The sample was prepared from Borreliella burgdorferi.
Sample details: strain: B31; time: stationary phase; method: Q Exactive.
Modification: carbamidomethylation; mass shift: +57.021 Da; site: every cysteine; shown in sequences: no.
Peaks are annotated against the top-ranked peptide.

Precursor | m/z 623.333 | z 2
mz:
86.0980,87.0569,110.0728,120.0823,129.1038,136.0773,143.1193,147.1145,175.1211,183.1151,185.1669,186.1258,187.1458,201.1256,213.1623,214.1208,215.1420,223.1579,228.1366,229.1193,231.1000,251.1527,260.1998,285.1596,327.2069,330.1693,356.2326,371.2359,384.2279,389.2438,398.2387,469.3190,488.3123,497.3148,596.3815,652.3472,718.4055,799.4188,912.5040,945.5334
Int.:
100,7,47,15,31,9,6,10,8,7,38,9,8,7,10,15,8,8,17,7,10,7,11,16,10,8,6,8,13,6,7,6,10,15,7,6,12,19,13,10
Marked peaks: none made
Best hit: unknown
Neutral mass: 1244.651 Da